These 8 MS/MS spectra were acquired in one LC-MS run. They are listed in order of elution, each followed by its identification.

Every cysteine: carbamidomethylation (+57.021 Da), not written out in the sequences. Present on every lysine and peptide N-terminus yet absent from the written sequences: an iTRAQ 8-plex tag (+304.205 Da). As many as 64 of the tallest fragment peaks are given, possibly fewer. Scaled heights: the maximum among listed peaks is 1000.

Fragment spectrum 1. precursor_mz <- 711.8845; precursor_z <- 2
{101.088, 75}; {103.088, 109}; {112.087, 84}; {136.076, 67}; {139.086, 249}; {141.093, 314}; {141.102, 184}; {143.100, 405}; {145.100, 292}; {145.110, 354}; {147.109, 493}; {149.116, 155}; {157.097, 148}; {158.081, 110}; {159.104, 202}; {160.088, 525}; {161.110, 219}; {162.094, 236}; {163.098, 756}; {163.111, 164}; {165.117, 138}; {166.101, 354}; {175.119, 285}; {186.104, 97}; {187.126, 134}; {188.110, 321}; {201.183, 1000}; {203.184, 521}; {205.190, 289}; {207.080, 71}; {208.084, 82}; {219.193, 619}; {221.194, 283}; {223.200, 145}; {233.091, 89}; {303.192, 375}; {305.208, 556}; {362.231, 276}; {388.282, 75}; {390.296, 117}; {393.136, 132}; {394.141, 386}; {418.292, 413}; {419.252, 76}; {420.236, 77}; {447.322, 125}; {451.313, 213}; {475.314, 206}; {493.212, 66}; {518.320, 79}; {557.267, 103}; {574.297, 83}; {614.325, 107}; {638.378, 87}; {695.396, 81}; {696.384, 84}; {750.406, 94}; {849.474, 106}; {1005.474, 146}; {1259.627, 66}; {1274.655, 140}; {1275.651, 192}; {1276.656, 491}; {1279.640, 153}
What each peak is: 175.12 y1 +R, 574.30 y5, 1005.47 y9, 418.29 b1 +I, 750.41 b4 +TAC, 849.47 b5 +V, 557.27 y5-NH3, 390.30 a1, 112.09 imm R-NH3, 305.21 whole tag
Suggested sequence: ITACVPSQSR - probable
Formula: C52[13C]7H103N18[15N]O19S
Explained intensity: 14%

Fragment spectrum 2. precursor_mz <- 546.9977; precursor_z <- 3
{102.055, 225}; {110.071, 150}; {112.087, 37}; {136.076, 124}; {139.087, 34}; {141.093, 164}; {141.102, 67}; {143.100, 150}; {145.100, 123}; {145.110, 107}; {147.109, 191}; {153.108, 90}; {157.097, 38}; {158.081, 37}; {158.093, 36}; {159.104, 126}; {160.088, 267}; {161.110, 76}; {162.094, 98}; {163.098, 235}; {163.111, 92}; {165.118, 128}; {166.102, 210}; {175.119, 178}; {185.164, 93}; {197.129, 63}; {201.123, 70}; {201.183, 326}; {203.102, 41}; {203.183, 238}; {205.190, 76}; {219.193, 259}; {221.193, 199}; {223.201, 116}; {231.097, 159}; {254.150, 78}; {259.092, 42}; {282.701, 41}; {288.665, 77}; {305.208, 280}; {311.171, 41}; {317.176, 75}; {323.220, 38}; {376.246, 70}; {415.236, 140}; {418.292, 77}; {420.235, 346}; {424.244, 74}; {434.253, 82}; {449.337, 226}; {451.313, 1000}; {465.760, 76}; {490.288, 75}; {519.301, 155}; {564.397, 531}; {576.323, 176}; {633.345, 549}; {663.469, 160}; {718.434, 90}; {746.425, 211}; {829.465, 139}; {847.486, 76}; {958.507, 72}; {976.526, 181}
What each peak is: 451.31 y1 +K, 564.40 y2 +I, 282.70 y2++, 663.47 y3 +V, 420.24 b1 +D, 519.30 b2 +V, 576.32 b3 +G, 633.35 b4 +G, 746.43 b5 +L, 976.53 b7 +TE, 829.47 b6-H2O, 958.51 b7-H2O, 718.43 a5, 102.06 imm E, 305.21 whole tag
Suggested sequence: DVGGLTEVIK - confident
Formula: C59[13C]14H127N17[15N]2O22
Explained intensity: 42%

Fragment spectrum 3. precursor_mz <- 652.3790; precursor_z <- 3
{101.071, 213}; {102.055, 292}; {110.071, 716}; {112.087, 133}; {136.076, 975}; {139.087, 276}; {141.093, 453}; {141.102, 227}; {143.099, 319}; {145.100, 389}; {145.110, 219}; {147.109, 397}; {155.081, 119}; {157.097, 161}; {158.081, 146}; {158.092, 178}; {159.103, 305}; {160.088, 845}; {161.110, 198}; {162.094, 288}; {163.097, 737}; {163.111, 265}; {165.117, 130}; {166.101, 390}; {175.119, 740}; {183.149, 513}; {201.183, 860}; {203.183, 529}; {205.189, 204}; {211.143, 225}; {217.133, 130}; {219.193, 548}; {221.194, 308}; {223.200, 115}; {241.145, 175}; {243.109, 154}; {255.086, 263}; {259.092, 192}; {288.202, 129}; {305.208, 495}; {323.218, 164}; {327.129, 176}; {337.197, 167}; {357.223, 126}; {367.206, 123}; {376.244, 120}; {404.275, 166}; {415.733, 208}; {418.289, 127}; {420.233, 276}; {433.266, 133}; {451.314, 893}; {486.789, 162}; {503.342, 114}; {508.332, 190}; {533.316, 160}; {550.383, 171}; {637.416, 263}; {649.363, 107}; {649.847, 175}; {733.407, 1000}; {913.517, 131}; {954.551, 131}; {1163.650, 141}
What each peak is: 451.31 y1 +K, 550.38 y2 +V, 637.42 y3 +S, 913.52 y5 +FE, 733.41 b5, 101.07 imm Q, 102.06 imm E, 305.21 whole tag
Suggested sequence: SVGGQPIVFESVK - probable
Formula: C75[13C]14H147N21[15N]2O25
Explained intensity: 18%

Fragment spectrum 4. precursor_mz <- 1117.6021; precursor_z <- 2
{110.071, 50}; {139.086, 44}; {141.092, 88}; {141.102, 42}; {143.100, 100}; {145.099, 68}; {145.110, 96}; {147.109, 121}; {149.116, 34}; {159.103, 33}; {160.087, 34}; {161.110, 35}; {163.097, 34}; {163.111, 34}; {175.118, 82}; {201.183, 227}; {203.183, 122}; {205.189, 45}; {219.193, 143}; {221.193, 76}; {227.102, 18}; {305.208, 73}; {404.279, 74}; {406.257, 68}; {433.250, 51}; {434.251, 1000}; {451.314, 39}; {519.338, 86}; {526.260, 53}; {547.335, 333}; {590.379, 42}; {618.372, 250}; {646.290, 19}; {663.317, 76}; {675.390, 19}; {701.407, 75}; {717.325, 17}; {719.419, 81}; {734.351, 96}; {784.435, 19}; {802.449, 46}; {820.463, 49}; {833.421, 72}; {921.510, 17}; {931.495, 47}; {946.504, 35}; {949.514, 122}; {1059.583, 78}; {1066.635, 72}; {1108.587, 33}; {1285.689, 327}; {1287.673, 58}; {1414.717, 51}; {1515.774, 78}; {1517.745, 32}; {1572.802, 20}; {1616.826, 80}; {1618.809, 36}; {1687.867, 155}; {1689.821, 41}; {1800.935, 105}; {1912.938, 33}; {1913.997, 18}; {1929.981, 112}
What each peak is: 175.12 y1 +R, 526.26 y4 +SYT, 663.32 y5 +H, 734.35 y6 +A, 833.42 y7 +V, 946.50 y8 +L, 1059.58 y9 +L, 1285.69 y11 +PE, 1414.72 y12 +E, 1515.77 y13 +T, 1616.83 y14 +T, 1687.87 y15 +A, 1800.94 y16 +I, 434.25 b1 +E, 547.34 b2 +I, 618.37 b3 +A, 719.42 b4 +T, 820.46 b5 +T, 949.51 b6 +E, 646.29 y5-NH3, 717.33 y6-NH3, 701.41 b4-H2O, 802.45 b5-H2O, 931.50 b6-H2O, 406.26 a1, 519.34 a2, 590.38 a3, 921.51 a6, 1108.59 prec-H2O++, 227.10 int(EP), 110.07 imm H
Suggested sequence: EIATTEPELLVAHSYTR - confident
Formula: C92[13C]7H160N25[15N]O32
Explained intensity: 64%

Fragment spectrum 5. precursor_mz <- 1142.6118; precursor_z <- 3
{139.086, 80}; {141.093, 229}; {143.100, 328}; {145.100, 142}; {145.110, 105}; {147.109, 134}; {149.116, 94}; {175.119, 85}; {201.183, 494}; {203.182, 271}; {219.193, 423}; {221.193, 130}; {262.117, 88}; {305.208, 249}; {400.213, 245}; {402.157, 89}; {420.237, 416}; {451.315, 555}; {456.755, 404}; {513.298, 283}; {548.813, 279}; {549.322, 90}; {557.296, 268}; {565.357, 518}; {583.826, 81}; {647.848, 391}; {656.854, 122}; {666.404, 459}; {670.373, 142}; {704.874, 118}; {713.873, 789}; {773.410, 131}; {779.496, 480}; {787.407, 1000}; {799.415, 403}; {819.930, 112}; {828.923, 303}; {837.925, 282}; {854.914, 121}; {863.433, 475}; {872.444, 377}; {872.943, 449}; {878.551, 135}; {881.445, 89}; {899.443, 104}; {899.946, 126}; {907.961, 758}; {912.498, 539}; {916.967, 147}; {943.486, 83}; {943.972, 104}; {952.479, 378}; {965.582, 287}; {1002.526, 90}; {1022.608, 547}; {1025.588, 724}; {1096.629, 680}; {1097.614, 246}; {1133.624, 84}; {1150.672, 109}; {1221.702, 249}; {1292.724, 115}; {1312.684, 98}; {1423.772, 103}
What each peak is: 451.32 y1 +K, 565.36 y2 +N, 666.40 y3 +T, 779.50 y4 +L, 878.55 y5 +V, 965.58 y6 +S, 1022.61 y7 +G, 1150.67 y8 +Q, 1221.70 y9 +A, 1292.72 y10 +A, 1423.77 y11 +M, 420.24 b1 +D, 557.30 b2 +H, 670.37 b3 +L, 799.42 b4 +E, 400.21 b4++, 912.50 b5 +L, 456.76 b5++, 1025.59 b6 +I, 513.30 b6++, 1096.63 b7 +A, 548.81 b7++, 1312.68 b9 +SE, 656.85 b9++, 713.87 b10++ +N, 787.41 b11++ +F, 837.93 b12++ +T, 881.45 b13++ +S, 916.97 b14++ +A, 952.48 b15++ +A, 1133.62 y8-NH3, 647.85 b9-H2O++, 704.87 b10-H2O++, 828.92 b12-H2O++, 872.44 b13-H2O++, 872.94 b13-NH3++, 907.96 b14-H2O++, 943.49 b15-H2O++, 943.97 b15-NH3++, 262.12 int(NF), 402.16 int(ASEN), 305.21 whole tag
Suggested sequence: DHLELIASENFTSAAVMAAQGSVLTNK - confident
Formula: C135[13C]14H245N39[15N]2O48S
Explained intensity: 77%

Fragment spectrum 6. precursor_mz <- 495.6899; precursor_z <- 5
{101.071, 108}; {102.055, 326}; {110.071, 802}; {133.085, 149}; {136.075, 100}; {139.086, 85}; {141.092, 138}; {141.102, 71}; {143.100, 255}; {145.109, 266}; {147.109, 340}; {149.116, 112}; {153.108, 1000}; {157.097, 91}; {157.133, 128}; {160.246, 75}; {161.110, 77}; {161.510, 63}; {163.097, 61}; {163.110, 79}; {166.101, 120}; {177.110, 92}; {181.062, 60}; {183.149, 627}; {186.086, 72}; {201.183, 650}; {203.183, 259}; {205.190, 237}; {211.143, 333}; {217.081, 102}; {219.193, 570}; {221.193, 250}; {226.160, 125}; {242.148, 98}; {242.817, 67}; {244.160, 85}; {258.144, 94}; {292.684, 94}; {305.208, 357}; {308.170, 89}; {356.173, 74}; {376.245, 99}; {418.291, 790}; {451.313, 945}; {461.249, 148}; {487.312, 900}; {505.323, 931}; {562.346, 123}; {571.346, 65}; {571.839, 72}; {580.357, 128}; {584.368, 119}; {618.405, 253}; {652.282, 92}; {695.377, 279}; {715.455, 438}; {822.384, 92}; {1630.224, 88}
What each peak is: 451.31 y1 +K, 226.16 y1++, 580.36 y2 +E, 695.38 y3 +D, 418.29 b1 +L, 505.32 b2 +S, 715.46 b4 +PI, 562.35 y2-H2O, 487.31 b2-H2O, 584.37 b3-H2O, 242.15 int(AVA), 308.17 int(HAV), 102.06 imm E, 110.07 imm H, 305.21 whole tag
Suggested sequence: LSPIIQNAFHAVAIDEK - probable
Formula: C99[13C]14H184N28[15N]2O31
Explained intensity: 45%

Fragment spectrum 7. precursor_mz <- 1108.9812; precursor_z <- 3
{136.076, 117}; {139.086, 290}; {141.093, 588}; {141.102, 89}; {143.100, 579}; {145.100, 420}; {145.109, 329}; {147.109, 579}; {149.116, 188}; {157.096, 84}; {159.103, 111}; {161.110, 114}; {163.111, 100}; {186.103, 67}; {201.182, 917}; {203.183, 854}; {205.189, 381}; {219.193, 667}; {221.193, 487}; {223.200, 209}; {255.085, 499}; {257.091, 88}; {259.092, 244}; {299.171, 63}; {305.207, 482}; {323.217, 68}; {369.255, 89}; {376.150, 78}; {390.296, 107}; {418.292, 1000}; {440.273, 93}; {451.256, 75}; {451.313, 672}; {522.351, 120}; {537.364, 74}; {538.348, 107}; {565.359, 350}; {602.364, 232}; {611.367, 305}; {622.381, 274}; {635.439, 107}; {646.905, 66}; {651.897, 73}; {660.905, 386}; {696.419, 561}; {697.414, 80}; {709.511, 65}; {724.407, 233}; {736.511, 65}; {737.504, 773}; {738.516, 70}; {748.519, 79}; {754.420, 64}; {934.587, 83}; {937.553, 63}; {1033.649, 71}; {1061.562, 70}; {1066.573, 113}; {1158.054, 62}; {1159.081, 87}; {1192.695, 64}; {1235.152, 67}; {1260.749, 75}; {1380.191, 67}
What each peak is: 451.31 y1 +K, 522.35 y2 +A, 635.44 y3 +L, 748.52 y4 +L, 934.59 y6 +AD, 1033.65 y7 +V, 1260.75 y10 +GAV, 737.50 b1 +K, 369.26 b1++, 611.37 b6++, 660.91 b7++ +V, 696.42 b8++ +A, 622.38 y10-NH3++, 602.36 b6-H2O++, 651.90 b7-H2O++, 709.51 a1, 299.17 int(AVQ)
Suggested sequence: KPANTTVAVQGFGNAGAVVADLLAK - probable
Formula: C128[13C]21H250N39[15N]3O42
Explained intensity: 26%

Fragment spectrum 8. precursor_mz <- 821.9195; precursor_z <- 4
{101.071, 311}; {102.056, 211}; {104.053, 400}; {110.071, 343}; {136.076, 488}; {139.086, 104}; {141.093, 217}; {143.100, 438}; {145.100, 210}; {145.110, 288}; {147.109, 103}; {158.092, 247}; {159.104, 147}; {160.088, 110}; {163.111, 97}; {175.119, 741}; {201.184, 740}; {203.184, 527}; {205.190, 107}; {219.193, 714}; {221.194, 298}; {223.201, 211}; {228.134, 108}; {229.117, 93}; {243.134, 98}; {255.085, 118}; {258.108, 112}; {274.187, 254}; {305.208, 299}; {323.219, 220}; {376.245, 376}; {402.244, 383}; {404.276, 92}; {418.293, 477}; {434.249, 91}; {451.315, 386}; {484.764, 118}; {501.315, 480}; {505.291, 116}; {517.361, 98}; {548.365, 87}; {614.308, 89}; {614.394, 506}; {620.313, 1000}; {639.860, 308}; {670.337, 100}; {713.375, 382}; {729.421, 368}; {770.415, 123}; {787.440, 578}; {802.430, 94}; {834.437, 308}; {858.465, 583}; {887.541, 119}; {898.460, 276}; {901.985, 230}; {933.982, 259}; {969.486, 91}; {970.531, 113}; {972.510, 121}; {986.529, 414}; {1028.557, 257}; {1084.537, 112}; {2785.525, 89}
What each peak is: 175.12 y1 +R, 274.19 y2 +V, 402.24 y3 +Q, 501.32 y4 +V, 614.39 y5 +L, 729.42 y6 +D, 858.47 y7 +E, 986.53 y8 +Q, 376.25 b1 +A, 505.29 b2 +E, 620.31 b3 +D, 639.86 b6++ +PEK, 713.38 b7++ +M[+15.9949], 834.44 b9++ +LE, 898.46 b10++ +Q, 933.98 b11++ +A, 1084.54 b14++ +VSD, 158.09 y1-NH3, 969.49 y8-NH3, 484.76 y8-H2O++, 228.13 int(VQ), 229.12 int(DL), 243.13 int(LE), 258.11 int(EQ), 101.07 imm Q, 102.06 imm E, 104.05 imm M
Suggested sequence: AEDPEKM[+15.9949]LEQAVSDMQEDLVQVR - confident
Formula: C124[13C]14H230N36[15N]2O49S2
Explained intensity: 49%

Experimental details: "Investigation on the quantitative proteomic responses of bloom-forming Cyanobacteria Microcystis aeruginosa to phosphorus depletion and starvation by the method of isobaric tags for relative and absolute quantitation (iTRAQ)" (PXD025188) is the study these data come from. The sample was obtained from Microcystis aeruginosa. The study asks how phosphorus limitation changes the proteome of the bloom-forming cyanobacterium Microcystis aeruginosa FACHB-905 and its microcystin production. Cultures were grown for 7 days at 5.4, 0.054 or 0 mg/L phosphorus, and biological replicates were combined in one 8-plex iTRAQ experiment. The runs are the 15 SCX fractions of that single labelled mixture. Enzyme used for proteolysis: trypsin. Precursors were fragmented using HCD; instrument: Q Exactive HF.